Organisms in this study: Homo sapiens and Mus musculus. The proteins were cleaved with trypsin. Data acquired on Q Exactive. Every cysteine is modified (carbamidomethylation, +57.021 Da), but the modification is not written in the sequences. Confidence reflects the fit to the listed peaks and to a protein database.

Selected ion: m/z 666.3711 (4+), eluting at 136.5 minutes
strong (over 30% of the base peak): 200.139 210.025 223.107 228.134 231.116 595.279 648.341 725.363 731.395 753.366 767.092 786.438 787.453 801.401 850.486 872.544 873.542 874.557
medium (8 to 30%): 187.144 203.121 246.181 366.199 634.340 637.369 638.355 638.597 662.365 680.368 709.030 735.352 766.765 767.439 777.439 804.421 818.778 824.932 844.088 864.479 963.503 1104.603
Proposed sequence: LGGHGPSFPLKGITEQQKEGLEIVK
Estimated probability: 90%
Lower-ranked matches: none in contention
Modifications: none
Theoretical neutral mass: 2661.4490 Da
Precursor mass error: +2.4 ppm
Bonds covered: 7 of 24
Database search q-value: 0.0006
Measured neutral mass: 2661.455 Da
Stretches of unproven order: L1-G3, G5-F8, P9-L10, G12-K18, E19-I23, V24-K25
Fragment matches: 200.139 is a3, 228.134 is b3, 246.181 is y2, 637.369 is y17(3+), 735.352 is b8-H2O, 753.366 is b8, 766.765 is y21(3+), 767.092 is y21(3+) 13C, 786.438 is y14(2+), 787.453 is y7, 850.486 is y15(2+), 963.503 is b10